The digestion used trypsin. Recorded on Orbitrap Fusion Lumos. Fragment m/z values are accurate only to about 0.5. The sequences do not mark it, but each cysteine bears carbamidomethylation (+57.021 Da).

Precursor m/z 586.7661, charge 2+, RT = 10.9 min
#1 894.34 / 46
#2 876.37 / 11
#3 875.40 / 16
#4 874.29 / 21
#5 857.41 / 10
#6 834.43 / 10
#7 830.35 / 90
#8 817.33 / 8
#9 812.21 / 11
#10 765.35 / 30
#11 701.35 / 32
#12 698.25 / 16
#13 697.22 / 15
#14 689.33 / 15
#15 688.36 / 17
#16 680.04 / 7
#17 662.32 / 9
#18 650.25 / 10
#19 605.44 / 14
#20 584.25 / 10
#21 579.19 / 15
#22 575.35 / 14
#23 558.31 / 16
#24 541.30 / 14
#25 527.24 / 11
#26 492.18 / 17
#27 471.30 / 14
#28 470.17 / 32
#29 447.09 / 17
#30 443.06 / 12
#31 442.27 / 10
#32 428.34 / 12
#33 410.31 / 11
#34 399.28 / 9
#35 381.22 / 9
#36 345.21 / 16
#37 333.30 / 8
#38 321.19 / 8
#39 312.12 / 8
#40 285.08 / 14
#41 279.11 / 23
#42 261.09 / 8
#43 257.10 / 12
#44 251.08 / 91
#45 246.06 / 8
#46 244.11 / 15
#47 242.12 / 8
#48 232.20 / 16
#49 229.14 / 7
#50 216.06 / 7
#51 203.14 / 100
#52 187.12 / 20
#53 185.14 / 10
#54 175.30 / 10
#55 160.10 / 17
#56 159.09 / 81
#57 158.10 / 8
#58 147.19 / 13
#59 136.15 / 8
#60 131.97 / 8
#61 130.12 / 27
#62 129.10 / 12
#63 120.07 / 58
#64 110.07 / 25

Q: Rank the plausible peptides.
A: FMECLM(+15.99)IGR (0.99)

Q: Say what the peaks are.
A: {"y2": 232.20, "y3": 345.21, "y4": 492.18, "y5": 605.44, "y6": 765.35, "y7": 894.34, "b2": 279.11, "y1-NH3": 158.10, "b2-H2O": 261.09, "a2": 251.08}

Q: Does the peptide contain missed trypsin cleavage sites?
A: It has none.